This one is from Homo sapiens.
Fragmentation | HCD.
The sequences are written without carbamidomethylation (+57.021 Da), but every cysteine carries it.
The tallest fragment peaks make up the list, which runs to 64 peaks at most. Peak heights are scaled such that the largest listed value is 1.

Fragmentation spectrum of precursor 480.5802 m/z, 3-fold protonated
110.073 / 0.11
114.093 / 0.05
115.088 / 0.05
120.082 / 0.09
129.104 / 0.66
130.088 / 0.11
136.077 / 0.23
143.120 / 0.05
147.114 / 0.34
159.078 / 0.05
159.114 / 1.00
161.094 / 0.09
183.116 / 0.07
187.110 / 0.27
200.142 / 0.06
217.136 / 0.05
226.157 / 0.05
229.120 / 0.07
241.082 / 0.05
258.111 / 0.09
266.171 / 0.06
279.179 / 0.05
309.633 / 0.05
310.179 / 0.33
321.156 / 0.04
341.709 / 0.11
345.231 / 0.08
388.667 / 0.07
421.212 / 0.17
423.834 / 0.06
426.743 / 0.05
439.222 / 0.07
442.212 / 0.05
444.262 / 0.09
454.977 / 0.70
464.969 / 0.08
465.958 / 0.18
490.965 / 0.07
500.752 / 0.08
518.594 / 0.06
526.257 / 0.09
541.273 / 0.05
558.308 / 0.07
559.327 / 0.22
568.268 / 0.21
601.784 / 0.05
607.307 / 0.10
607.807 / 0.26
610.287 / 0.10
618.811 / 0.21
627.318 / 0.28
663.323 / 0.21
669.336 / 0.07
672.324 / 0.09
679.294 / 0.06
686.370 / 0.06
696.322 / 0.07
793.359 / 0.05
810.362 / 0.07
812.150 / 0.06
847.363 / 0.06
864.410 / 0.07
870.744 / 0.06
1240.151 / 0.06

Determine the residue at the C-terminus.
Lysine (K).

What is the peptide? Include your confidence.
SVKPFANQEEYK
Confidence: near certain

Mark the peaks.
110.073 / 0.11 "none"
114.093 / 0.05 "none"
115.088 / 0.05 "none"
120.082 / 0.09 "immonium F"
129.104 / 0.66 "y1-H2O"
130.088 / 0.11 "y1-NH3"
136.077 / 0.23 "immonium Y"
143.120 / 0.05 "none"
147.114 / 0.34 "y1"
159.078 / 0.05 "none"
159.114 / 1.00 "a2"
161.094 / 0.09 "none"
183.116 / 0.07 "none"
187.110 / 0.27 "b2"
200.142 / 0.06 "none"
217.136 / 0.05 "none"
226.157 / 0.05 "KP internal"
229.120 / 0.07 "none"
241.082 / 0.05 "none"
258.111 / 0.09 "QE internal"
266.171 / 0.06 "none"
279.179 / 0.05 "none"
309.633 / 0.05 "none"
310.179 / 0.33 "y2"
321.156 / 0.04 "none"
341.709 / 0.11 "none"
345.231 / 0.08 "none"
388.667 / 0.07 "none"
421.212 / 0.17 "y3-H2O"
423.834 / 0.06 "none"
426.743 / 0.05 "none"
439.222 / 0.07 "y3"
442.212 / 0.05 "none"
444.262 / 0.09 "KPFA internal"
454.977 / 0.70 "none"
464.969 / 0.08 "none"
465.958 / 0.18 "none"
490.965 / 0.07 "none"
500.752 / 0.08 "none"
518.594 / 0.06 "none"
526.257 / 0.09 "none"
541.273 / 0.05 "none"
558.308 / 0.07 "none"
559.327 / 0.22 "b5"
568.268 / 0.21 "y4"
601.784 / 0.05 "none"
607.307 / 0.10 "none"
607.807 / 0.26 "none"
610.287 / 0.10 "none"
618.811 / 0.21 "y10-NH3++"
627.318 / 0.28 "y10++"
663.323 / 0.21 "none"
669.336 / 0.07 "none"
672.324 / 0.09 "none"
679.294 / 0.06 "y5-NH3"
686.370 / 0.06 "none"
696.322 / 0.07 "y5"
793.359 / 0.05 "none"
810.362 / 0.07 "y6"
812.150 / 0.06 "none"
847.363 / 0.06 "none"
864.410 / 0.07 "none"
870.744 / 0.06 "none"
1240.151 / 0.06 "none"

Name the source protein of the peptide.
Peroxisomal carnitine O-octanoyltransferase (CROT, Q9UKG9), residues 38 to 49.